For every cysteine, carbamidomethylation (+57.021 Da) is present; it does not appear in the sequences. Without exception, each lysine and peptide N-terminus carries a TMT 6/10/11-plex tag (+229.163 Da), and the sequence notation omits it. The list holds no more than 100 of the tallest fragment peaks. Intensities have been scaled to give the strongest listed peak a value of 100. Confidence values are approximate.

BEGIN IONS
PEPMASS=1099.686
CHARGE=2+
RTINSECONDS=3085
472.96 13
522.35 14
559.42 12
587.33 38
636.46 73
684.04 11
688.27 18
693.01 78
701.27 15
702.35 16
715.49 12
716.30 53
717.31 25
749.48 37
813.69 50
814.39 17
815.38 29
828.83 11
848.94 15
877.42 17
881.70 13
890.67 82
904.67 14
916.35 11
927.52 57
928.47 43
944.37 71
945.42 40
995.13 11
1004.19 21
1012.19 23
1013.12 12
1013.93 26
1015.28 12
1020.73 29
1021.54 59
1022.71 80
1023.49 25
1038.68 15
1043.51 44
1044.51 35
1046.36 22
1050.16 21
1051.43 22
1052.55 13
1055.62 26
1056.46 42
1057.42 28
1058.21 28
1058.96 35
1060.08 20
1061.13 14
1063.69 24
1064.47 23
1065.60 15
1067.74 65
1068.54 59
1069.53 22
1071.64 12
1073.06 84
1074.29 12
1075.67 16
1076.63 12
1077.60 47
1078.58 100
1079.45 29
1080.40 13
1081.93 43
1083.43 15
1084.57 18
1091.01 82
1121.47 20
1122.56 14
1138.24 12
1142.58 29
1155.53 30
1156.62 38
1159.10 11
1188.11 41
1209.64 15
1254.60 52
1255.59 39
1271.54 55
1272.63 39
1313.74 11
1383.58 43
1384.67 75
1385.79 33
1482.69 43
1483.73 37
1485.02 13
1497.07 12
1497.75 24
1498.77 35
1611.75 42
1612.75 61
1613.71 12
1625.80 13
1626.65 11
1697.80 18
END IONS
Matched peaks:
| m/z | ion |
|---|---|
| 701.27 | y(6) |
| 814.39 | y(7) +I |
| 927.52 | y(8) +I |
| 1056.46 | y(9) +E |
| 1155.53 | y(10) +V |
| 1254.60 | y(11) +V |
| 1383.58 | y(12) +E |
| 1482.69 | y(13) +V |
| 1611.75 | y(14) +E |
| 587.33 | b(1) +K |
| 716.30 | b(2) +E |
| 815.38 | b(3) +V |
| 944.37 | b(4) +E |
| 1043.51 | b(5) +V |
| 1142.58 | b(6) +V |
| 1271.54 | b(7) +E |
| 1384.67 | b(8) +I |
| 1497.75 | b(9) +I |
| 749.48 | b(9)++ |
| 1625.80 | b(10) +Q |
| 688.27 | a(2) |
| 916.35 | a(4) |
| 717.31 | b(2) isotope |
| 928.47 | y(8) isotope |
| 945.42 | b(4) isotope |
| 1044.51 | b(5) isotope |
| 1057.42 | y(9) isotope |
| 1255.59 | y(11) isotope |
| 1272.63 | b(7) isotope |
| 1385.79 | b(8) isotope |
| 1483.73 | y(13) isotope |
| 1626.65 | b(10) isotope |
Best hit: KEVEVVEIIQATIIR, probability 0.99
Modified residues: only the fixed ones
Chemical formula: C94[13C]8H178N22[15N]2O28
Cleavages seen: 10 of 14
Protein: Major vault protein (MVP, Q14764)
Species: Homo sapiens
Precursor neutral mass: 2197.357 Da

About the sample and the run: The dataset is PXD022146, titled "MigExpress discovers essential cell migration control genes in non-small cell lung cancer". The sample was taken from Homo sapiens. Proteomes of 54 non-small cell lung cancer cell lines, classed by measured migration speed, were profiled to find genes whose expression differs between fast- and slow-migrating cells. Cell lines were multiplexed with TMT10plex together with a pooled reference, and each plex was fractionated before LC-MS. Conditions of this sample: material: cultured cells (cell lysate); medium: RPMI with 10% FBS. The enzyme used for digestion was trypsin. The spectra come from Orbitrap Fusion Lumos, and fragmentation was by CID. Fragments were measured at unit resolution, so match them within 0.5 m/z.